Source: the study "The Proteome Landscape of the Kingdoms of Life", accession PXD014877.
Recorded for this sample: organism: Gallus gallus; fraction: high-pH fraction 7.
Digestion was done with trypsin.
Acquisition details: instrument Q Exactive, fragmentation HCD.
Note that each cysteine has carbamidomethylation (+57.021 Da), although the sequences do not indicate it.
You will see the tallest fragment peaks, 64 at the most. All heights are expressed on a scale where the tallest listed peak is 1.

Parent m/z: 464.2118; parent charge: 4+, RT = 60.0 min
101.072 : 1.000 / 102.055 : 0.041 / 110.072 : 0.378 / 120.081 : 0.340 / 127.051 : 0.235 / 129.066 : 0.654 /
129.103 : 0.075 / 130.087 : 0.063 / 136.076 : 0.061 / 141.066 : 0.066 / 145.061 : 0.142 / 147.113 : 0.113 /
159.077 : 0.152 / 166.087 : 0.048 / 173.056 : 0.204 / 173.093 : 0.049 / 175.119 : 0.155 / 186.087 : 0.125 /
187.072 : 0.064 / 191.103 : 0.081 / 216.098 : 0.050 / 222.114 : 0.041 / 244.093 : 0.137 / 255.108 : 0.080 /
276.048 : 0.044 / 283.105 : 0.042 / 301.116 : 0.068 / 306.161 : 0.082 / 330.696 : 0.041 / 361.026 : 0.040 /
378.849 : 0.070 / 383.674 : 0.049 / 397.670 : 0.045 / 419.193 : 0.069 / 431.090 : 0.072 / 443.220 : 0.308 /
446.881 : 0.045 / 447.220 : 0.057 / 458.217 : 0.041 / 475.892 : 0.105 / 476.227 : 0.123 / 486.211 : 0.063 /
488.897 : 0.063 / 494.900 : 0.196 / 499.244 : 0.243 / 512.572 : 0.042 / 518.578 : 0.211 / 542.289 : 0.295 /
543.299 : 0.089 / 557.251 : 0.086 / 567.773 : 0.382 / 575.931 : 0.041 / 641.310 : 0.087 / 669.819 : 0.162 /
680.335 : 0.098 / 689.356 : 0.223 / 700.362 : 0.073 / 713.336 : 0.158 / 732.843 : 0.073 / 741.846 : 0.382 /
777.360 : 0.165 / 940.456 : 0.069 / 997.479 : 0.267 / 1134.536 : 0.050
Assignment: GAGDAGSGFHGGGHFVHMR (firm)
Modified residues: none
Elemental formula: C79H112N28O23S
Theoretical neutral mass: 1852.8176 Da
Share of listed intensity explained: 83%
Observed mass: 1852.818 Da
Specificity: one end was not made by the enzyme
Identified fragments:
101.072 : 1.000 = a(2) / 102.055 : 0.041 = ? / 110.072 : 0.378 = imm(H) / 120.081 : 0.340 = imm(F) / 127.051 : 0.235 = GS-H2O internal / 129.066 : 0.654 = b(2) /
129.103 : 0.075 = ? / 130.087 : 0.063 = ? / 136.076 : 0.061 = ? / 141.066 : 0.066 = ? / 145.061 : 0.142 = GS internal / 147.113 : 0.113 = ? /
159.077 : 0.152 = DA-CO internal / 166.087 : 0.048 = ? / 173.056 : 0.204 = GD internal / 173.093 : 0.049 = ? / 175.119 : 0.155 = y(1) / 186.087 : 0.125 = b(3) /
187.072 : 0.064 = DA internal / 191.103 : 0.081 = ? / 216.098 : 0.050 = AGS internal / 222.114 : 0.041 = y(3)++ / 244.093 : 0.137 = AGD internal / 255.108 : 0.080 = ? /
276.048 : 0.044 = ? / 283.105 : 0.042 = b(4)-H2O / 301.116 : 0.068 = b(4) / 306.161 : 0.082 = y(2) / 330.696 : 0.041 = ? / 361.026 : 0.040 = ? /
378.849 : 0.070 = y(10)+++ / 383.674 : 0.049 = ? / 397.670 : 0.045 = ? / 419.193 : 0.069 = ? / 431.090 : 0.072 = ? / 443.220 : 0.308 = y(3) /
446.881 : 0.045 = y(12)+++ / 447.220 : 0.057 = y(12)+++ M+1 / 458.217 : 0.041 = ? / 475.892 : 0.105 = y(13)+++ / 476.227 : 0.123 = y(13)+++ M+1 / 486.211 : 0.063 = ? /
488.897 : 0.063 = ? / 494.900 : 0.196 = y(14)+++ / 499.244 : 0.243 = y(9)++ / 512.572 : 0.042 = ? / 518.578 : 0.211 = y(15)+++ / 542.289 : 0.295 = y(4) /
543.299 : 0.089 = ? / 557.251 : 0.086 = ? / 567.773 : 0.382 = y(10)++ / 575.931 : 0.041 = y(17)+++ / 641.310 : 0.087 = y(11)++ / 669.819 : 0.162 = y(12)++ /
680.335 : 0.098 = ? / 689.356 : 0.223 = y(5) / 700.362 : 0.073 = ? / 713.336 : 0.158 = y(13)++ / 732.843 : 0.073 = y(14)-H2O++ / 741.846 : 0.382 = y(14)++ /
777.360 : 0.165 = y(15)++ / 940.456 : 0.069 = y(8) / 997.479 : 0.267 = y(9) / 1134.536 : 0.050 = y(10)